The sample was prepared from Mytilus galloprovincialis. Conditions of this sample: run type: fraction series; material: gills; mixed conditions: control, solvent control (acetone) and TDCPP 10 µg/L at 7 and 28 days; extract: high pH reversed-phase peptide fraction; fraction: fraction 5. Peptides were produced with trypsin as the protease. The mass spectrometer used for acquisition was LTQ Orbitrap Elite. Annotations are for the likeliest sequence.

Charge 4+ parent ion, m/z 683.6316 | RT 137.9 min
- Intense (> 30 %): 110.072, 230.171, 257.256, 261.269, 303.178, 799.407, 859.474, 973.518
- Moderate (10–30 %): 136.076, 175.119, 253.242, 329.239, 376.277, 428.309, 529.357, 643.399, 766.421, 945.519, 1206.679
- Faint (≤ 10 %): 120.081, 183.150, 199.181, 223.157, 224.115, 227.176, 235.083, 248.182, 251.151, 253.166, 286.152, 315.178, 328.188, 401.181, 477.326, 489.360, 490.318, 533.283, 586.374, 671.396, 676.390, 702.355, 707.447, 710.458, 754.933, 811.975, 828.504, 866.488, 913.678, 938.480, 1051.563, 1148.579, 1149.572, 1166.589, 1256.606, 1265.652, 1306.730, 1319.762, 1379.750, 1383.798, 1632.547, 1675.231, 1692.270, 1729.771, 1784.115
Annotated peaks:
m/z 175.119: y1 +R
m/z 303.178: y3 +GA
m/z 702.355: y7
m/z 799.407: y8 +P
m/z 754.933: y14++
m/z 329.239: b1 +(+229.16)-V
m/z 428.309: b2 +V
m/z 529.357: b3 +T
m/z 586.374: b4 +G
m/z 643.399: b5 +G
m/z 859.474: b7 +TD
m/z 973.518: b8 +N
m/z 286.152: y3-NH3
m/z 401.181: y4-NH3
m/z 938.480: y9-NH3
m/z 1051.563: y10-NH3
m/z 1166.589: y11-NH3
m/z 1265.652: y12-NH3
m/z 945.519: a8
m/z 199.181: int. LI-CO
m/z 223.157: int. HL-CO
m/z 227.176: int. LI
m/z 251.151: int. HL
m/z 328.188: int. LVD
m/z 110.072: H immonium
m/z 230.171: whole tag
Interpretation: (+229.16)-VVTGGTDNHLILVDLRPNGIDGAR 0.99
Molecular formula: C115[13C]4H200N35[15N]O37
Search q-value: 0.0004
Protein's organism: Mytilus galloprovincialis
Observed mass: 2730.497 Da